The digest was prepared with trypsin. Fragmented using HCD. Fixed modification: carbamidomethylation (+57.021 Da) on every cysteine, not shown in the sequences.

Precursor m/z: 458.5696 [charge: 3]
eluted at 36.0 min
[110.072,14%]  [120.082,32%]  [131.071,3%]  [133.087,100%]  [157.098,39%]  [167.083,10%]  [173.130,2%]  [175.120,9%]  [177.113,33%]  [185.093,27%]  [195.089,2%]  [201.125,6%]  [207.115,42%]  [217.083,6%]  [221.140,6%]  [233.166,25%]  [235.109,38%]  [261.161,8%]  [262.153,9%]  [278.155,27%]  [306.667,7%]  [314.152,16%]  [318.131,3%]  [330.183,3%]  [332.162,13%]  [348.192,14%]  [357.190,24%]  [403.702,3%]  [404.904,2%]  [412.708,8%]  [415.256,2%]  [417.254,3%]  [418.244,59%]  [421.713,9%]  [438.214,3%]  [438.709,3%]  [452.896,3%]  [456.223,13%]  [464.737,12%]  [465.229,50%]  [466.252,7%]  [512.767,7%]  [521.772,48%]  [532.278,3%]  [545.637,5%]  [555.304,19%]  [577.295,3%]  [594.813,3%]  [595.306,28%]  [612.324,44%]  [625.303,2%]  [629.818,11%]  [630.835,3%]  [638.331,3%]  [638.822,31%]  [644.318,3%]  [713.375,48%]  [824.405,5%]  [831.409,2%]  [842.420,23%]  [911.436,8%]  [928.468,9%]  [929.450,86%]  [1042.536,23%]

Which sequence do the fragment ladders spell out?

A precursor at m/z 458.5696 with charge 3+ means a neutral mass of 1372.687 Da.

Take water plus a proton (19.018) as the start and read the y series from the C-terminus:
y1 175.120: +156.102 = R
y2 262.153: +87.033 = S
y ion 418.244: +156.091 = tentatively R, or G + V, order unknown
y ion 555.304: +137.060 = H
y ion 612.324: +57.020 = G
y ion 713.375: +101.051 = T
y ion 842.420: +129.045 = possibly E
y ion 929.450: +87.030 = S
y ion 1042.536: +113.086 = L/I
Remainder from the last y ion to MH+: 331.16 = a gap, not read here

b ladder (N-terminus first), start = proton (1.007):
b2 185.093: +184.086 = tentatively P + S, order unknown
b3 332.162: +147.069 = F
b5 532.278: +200.116 = tentatively L/I + S, or T + V, order unknown

Sequence with mass gaps: <gap 184.086>FLS<gap 129.045>TGH<gap 156.091>SR. Mass does not tell L from I, so L stands for either.

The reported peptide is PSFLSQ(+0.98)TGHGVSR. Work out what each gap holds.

184.086 Da is PS, whose residues add up to 184.085.
129.045 Da is Q(+0.98), whose residues add up to 129.043.
156.091 Da is GV, whose residues add up to 156.090.
Peptide mass: 1372.674 Da (calculated).

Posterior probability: 99%
Assignments: {"175.120": "y1", "262.153": "y2", "418.244": "y4", "555.304": "y5", "278.155": "y5²⁺", "612.324": "y6", "306.667": "y6²⁺", "713.375": "y7", "357.190": "y7²⁺", "842.420": "y8", "421.713": "y8²⁺", "929.450": "y9", "465.229": "y9²⁺", "1042.536": "y10", "521.772": "y10²⁺", "595.306": "y11²⁺", "638.822": "y12²⁺", "185.093": "b2", "332.162": "b3", "532.278": "b5", "824.405": "y8-H2O", "412.708": "y8-H2O²⁺", "911.436": "y9-H2O", "456.223": "y9-H2O²⁺", "512.767": "y10-H2O²⁺", "629.818": "y12-H2O²⁺", "167.083": "b2-H2O", "314.152": "b3-H2O", "157.098": "a2", "452.896": "precursor-NH3³⁺", "173.130": "int(LS-CO)", "195.089": "int(GH)", "201.125": "int(LS)", "207.115": "int(SF-CO)", "217.083": "int(SQ(+0.98))", "233.166": "int(FL-CO)", "235.109": "int(SF)", "261.161": "int(FL)", "318.131": "int(SQ(+0.98)T)", "330.183": "int(SFL-H2O)", "348.192": "int(SFL)", "110.072": "immonium H", "120.082": "immonium F"}